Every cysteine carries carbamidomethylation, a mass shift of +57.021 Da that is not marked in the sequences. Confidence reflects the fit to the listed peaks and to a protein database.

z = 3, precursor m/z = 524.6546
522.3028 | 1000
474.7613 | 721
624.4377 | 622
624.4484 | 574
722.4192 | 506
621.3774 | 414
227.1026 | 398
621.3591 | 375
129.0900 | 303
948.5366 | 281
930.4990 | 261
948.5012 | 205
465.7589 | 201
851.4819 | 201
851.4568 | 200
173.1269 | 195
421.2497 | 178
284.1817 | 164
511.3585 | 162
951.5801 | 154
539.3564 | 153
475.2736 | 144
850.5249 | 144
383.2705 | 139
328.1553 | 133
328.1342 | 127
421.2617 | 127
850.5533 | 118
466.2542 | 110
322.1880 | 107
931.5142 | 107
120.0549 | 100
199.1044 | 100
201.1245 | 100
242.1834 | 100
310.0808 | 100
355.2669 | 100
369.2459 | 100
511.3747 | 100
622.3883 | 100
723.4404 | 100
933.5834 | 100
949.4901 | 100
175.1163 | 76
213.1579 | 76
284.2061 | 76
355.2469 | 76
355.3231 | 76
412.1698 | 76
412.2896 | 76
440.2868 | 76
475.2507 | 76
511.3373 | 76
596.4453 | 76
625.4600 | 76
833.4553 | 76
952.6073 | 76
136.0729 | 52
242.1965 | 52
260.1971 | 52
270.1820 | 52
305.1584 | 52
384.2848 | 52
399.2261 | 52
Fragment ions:
int. TV-CO	173.1269
y1+	175.1163
int. PE-CO	199.1044
int. TV	201.1245
int. LV	213.1579
int. PE	227.1026
b2+	242.1834
int. VAV	270.1820
y2-NH3+	305.1584
y2+	322.1880
int. PET	328.1553
b3+	355.2669
int. LVAV	383.2705
int. KLVA	412.2896
y3+	421.2617
y8-H2O++	465.7589
y8-NH3++	466.2542
y8++	474.7613
y4+	522.3028
a6+	596.4453
y5+	621.3774
y5+ isotope	622.3883
b6+	624.4484
b6+ isotope	625.4600
y6+	722.4192
y7-H2O+	833.4553
b8+	850.5533
y7+	851.4568
y8-H2O+	930.4990
y8-NH3+	931.5142
b9-H2O+	933.5834
y8+	948.5012
y8+ isotope	949.4901
b9+	951.5801
Interpretation: IKLVAVPETVTVFR
P(correct): 99%
Molecular formula: C74H126N18O19; Calculated mass: 1570.9447 Da; Share of listed intensity explained: 62%; Backbone bonds with an ion: 10 of 13; Neutral mass: 1570.942 Da

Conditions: The biological material was derived from Vitis vinifera. The sample: material: leaf apoplastic fluid; extract: apoplastic proteins, methanol/ammonium acetate precipitated, in-gel trypsin digest. Digestion protease: trypsin. The mass spectrometer was TripleTOF 6600.